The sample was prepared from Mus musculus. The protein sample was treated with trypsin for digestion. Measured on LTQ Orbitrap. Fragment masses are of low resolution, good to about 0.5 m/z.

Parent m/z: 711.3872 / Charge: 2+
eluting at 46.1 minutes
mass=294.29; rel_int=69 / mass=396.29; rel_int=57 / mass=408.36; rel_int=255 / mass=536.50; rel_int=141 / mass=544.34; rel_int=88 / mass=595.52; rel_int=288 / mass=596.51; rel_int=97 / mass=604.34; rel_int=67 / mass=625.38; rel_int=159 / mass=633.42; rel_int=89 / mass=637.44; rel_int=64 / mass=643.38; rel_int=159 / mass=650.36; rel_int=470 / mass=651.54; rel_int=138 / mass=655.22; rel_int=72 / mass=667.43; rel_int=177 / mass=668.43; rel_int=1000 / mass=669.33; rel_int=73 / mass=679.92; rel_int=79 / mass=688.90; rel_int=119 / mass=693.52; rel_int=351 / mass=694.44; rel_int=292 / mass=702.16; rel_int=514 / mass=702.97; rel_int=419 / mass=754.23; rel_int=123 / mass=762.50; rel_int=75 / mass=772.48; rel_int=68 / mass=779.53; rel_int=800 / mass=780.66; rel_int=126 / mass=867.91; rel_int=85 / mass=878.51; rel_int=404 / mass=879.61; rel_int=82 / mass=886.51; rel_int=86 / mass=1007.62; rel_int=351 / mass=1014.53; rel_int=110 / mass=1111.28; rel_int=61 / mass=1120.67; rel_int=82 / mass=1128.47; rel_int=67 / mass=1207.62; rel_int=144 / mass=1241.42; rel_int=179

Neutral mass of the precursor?
A neutral mass of 1420.760 Da follows from (m/z − 1.00728) × 2.

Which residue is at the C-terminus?
R = arginine.

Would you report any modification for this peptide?
Yes, record a heavy SILAC label on R12.

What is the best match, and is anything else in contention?
  ITSLEVENQNLR(+6), probability 99%

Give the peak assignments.
779.53 y6+; 702.16 precursor-H2O++; 650.36 y5+; 878.51 y7+; 1007.62 y8+; 595.52 y10-H2O++; 408.36 y3+; 625.38 b6-H2O+; 643.38 b6+; 1207.62 y10+; 536.50 y4+; 651.54 y5+ 13C; 780.66 y6+ 13C; 1014.53 b9+; 633.42 y5-NH3+; 544.34 b5+; 886.51 b8+; 879.61 y7+ 13C; 1120.67 y9+; 762.50 y6-NH3+; 294.29 y2+; 772.48 b7+; 604.34 y10++; 1128.47 b10+

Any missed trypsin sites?
None present.

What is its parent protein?
Elongation factor 1-delta (Eef1d, P57776), residues 84 to 95.